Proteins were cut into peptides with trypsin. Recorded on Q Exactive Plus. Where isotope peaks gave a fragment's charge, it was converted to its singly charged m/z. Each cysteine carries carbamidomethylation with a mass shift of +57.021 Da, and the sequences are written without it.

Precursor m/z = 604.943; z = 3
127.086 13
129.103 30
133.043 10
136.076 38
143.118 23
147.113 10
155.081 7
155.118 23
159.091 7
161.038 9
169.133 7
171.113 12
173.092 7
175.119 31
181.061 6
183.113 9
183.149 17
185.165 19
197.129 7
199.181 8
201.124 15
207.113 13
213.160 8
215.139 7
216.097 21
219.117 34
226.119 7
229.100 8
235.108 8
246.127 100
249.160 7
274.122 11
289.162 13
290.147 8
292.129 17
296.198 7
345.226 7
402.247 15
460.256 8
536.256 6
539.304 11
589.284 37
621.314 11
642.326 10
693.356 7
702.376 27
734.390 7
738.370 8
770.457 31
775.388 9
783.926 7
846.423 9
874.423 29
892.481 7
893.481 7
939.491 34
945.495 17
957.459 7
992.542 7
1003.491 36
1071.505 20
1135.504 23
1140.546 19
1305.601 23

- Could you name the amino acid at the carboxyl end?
  The residue is arginine (R).

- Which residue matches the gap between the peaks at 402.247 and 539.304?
  The spacing comes out at 137.057. That corresponds to histidine (H), residue mass 137.059.

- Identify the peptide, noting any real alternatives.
  CISFGINM[Oxidation]GDYHLNR
Chance of being right: 0.99

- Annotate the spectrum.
  246.127 a(2), 136.076 imm(Y), 175.119 y(1), 874.423 y(7), 702.376 y(5), 1135.504 y(9), 1305.601 y(11), 1071.505 y(9)-CH4SO, 292.129 int(SFG), 402.247 y(3), 289.162 y(2), 539.304 y(4), 274.122 b(2), 133.043 a(1), 957.459 y(8)-CH4SO

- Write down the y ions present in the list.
  y1, y2, y3, y4, y5, y7, y9 and y11.

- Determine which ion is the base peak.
  The ion a(2) gives the peak at m/z 246.127; it corresponds to the first 2 residues (CI), charge 1+, minus CO.

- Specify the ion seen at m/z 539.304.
  The identity of the m/z 539.304 peak is y(4): the last 4 residues (HLNR), charge 1+.